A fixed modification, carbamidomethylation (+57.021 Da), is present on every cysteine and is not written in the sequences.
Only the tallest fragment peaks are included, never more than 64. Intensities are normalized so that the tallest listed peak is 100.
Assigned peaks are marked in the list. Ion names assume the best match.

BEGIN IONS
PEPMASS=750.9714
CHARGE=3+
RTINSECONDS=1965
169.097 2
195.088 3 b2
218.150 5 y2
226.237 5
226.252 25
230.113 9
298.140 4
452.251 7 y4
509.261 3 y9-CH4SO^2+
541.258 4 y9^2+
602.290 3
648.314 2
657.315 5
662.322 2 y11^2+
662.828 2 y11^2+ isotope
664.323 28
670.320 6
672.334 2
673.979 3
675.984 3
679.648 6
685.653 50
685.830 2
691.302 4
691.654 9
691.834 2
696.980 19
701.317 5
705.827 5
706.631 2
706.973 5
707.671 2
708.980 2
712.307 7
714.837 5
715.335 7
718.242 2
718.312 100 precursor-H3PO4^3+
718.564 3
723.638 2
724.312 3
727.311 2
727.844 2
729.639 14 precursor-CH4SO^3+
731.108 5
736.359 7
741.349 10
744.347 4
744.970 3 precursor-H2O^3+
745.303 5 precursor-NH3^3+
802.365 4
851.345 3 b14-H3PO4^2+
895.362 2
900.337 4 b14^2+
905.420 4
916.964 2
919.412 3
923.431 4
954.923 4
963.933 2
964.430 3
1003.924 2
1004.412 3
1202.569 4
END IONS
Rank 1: GHS(ph)RENS(ph)LEM(ox)RPNDSFAK (highly likely)
Calculated monoisotopic mass: 2249.8926 Da; Error: -0.1 ppm; Matched intensity: 33%; Backbone bonds with an ion: 5 of 17; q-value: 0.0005; Neutral mass: 2249.892 Da; Order not shown by the fragments: G1-H2, S3-S7, L8-E9, M10-D14, S15-F16, A17-K18

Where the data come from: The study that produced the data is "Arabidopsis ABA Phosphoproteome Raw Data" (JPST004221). Organism: Arabidopsis thaliana. Sample conditions: strain: Col-0; genotype: wild type; material: root; treatment: abscisic acid (ABA); dose: 50 µM; time: 0 min; extract: phosphopeptide enrichment (HAMMOC). Protease used: trypsin. Instrument used: Q Exactive. Fragmentation used: HCD.